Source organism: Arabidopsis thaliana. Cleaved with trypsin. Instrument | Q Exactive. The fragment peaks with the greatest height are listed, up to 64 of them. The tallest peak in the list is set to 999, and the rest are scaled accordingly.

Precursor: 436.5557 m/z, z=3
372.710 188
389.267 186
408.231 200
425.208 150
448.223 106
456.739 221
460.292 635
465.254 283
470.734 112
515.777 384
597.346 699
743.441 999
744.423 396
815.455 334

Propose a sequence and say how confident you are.
NYTNAFHALTR, 0.99

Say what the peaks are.
372.710 [y6^2], 408.231 [y7^2], 456.739 [y8-17^2], 460.292 [y4], 465.254 [y8^2], 515.777 [y9^2], 597.346 [y5], 744.423 [y6], 815.455 [y7]

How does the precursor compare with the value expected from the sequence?
With a calculated m/z of 436.5546, the error comes to +2.6 ppm.

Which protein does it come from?
Mitochondrial dicarboxylate/tricarboxylate transporter DTC (DTC, Q9C5M0), residues 146 to 156 (not unique: other genes encoding it, 1).

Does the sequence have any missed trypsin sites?
None.

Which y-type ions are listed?
y4, y5, y6, y7, y8 and y9.